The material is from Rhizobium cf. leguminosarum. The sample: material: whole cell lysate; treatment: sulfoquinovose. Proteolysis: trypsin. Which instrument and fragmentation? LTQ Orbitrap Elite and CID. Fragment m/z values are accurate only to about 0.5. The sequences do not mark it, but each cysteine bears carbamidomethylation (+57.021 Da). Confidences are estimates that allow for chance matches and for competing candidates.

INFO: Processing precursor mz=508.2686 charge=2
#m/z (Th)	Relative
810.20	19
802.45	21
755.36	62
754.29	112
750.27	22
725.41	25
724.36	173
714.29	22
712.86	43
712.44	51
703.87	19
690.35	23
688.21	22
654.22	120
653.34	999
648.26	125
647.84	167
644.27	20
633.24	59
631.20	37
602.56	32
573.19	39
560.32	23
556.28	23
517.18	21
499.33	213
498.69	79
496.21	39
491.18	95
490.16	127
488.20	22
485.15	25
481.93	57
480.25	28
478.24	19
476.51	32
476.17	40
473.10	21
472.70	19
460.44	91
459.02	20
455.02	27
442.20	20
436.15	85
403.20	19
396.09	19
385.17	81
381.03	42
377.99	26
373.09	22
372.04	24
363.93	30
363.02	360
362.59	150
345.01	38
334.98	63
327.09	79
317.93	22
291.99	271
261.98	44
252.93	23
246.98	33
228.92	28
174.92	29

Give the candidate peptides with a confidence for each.
SGFAPGNPLR
Match confidence: secure
Alternatives: none in contention

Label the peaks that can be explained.
291.99: b3+; 362.59: y7++; 363.02: b4+; 363.93: b4+ 13C; 385.17: y3+; 436.15: y8++; 442.20: b5-H2O+; 517.18: b6+; 556.28: y5+; 631.20: b7+; 653.34: y6+; 654.22: y6+ 13C; 724.36: y7+; 725.41: y7+ 13C

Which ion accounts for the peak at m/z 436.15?
The identity of the m/z 436.15 peak is y8++: the last 8 residues (FAPGNPLR), charge 2+.

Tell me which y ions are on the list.
y3, y5, y6, y7 and y8.